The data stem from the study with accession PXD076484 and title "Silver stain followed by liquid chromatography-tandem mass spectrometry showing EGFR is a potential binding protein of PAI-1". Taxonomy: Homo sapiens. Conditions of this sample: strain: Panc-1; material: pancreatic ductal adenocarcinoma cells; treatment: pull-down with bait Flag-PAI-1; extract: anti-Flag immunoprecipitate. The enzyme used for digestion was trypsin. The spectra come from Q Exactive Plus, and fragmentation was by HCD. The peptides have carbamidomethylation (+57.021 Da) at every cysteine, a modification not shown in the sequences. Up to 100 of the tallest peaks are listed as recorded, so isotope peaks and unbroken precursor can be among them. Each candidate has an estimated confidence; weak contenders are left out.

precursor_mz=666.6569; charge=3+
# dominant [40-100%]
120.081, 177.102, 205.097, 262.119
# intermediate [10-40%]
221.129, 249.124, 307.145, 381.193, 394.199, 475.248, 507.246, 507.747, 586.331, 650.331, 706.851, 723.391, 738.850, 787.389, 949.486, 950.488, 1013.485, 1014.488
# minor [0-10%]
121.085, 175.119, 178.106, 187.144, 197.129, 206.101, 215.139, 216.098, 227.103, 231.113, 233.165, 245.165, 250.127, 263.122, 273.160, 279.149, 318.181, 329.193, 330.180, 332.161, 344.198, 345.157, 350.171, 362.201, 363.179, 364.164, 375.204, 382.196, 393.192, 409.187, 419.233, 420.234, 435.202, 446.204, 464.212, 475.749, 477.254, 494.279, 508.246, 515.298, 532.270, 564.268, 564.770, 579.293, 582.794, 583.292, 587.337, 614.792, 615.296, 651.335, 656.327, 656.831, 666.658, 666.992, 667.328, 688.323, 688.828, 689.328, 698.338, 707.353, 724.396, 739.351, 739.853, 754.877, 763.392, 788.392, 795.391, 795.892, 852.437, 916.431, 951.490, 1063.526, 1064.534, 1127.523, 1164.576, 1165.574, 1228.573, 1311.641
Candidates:
1. GFGFITFTNPEHASVAM[Oxidation]R (very high)
PTMs: oxidation on M17 | Precursor error: +1.2 ppm | Cleavages seen: 14 of 17 | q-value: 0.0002 | Observed mass: 1996.949 Da | Order taken from the database: G1-F2, S14-V15, A16-M17
Labelled peaks:
* 120.081 = F immonium
* 121.085 = F immonium M+1
* 175.119 = y1
* 177.102 = a2
* 178.106 = a2 M+1
* 187.144 = int(IT-CO)
* 197.129 = int(IT-H2O)
* 205.097 = b2
* 206.101 = b2 M+1
* 215.139 = int(IT)
* 216.098 = int(TN)
* 221.129 = int(TF-CO)
* 227.103 = int(PE)
* 231.113 = int(TF-H2O)
* 249.124 = int(TF)
* 250.127 = int(TF) M+1
* 262.119 = b3
* 263.122 = b3 M+1
* 318.181 = int(GFI)
* 329.193 = y3-CH4SO
* 332.161 = int(TFT-H2O)
* 350.171 = int(TFT)
* 362.201 = y7-CH4SO 2+
* 364.164 = int(PEH)
* 381.193 = a4
* 382.196 = a4 M+1
* 393.192 = y3
* 394.199 = y7 2+
* 409.187 = b4
* 419.233 = int(GFIT)
* 435.202 = int(PEHA)
* 464.212 = int(TFTN)
* 475.248 = y9-CH4SO 2+
* 475.749 = y9-CH4SO 2+ M+1
* 507.246 = y9 2+
* 507.747 = y9 2+ M+1
* 508.246 = y9 2+ M+2
* 515.298 = y5-CH4SO
* 532.270 = y10-CH4SO 2+
* 564.268 = y10 2+
* 564.770 = y10 2+ M+1
* 579.293 = y5
* 582.794 = y11-CH4SO 2+
* 583.292 = y11-CH4SO 2+ M+1
* 586.331 = y6-CH4SO
* 587.337 = y6-CH4SO M+1
* 614.792 = y11 2+
* 615.296 = y11 2+ M+1
* 650.331 = y6
* 651.335 = y6 M+1
* 656.327 = y12-CH4SO 2+
* 656.831 = y12-CH4SO 2+ M+1
* 666.658 = prec 3+
* 666.992 = prec 3+ M+1
* 667.328 = prec 3+ M+2
* 688.323 = y12 2+
* 688.828 = y12 2+ M+1
* 689.328 = y12 2+ M+2
* 706.851 = y13-CH4SO 2+
* 707.353 = y13-CH4SO 2+ M+1
* 723.391 = y7-CH4SO
* 724.396 = y7-CH4SO M+1
* 738.850 = y13 2+
* 739.351 = y13 2+ M+1
* 739.853 = y13 2+ M+2
* 763.392 = y14-CH4SO 2+
* 787.389 = y7
* 788.392 = y7 M+1
* 795.391 = y14 2+
* 795.892 = y14 2+ M+1
* 852.437 = y8-CH4SO
* 916.431 = y8
* 949.486 = y9-CH4SO
* 950.488 = y9-CH4SO M+1
* 951.490 = y9-CH4SO M+2
* 1013.485 = y9
* 1014.488 = y9 M+1
* 1063.526 = y10-CH4SO
* 1064.534 = y10-CH4SO M+1
* 1127.523 = y10
* 1164.576 = y11-CH4SO
* 1165.574 = y11-CH4SO M+1
* 1228.573 = y11
* 1311.641 = y12-CH4SO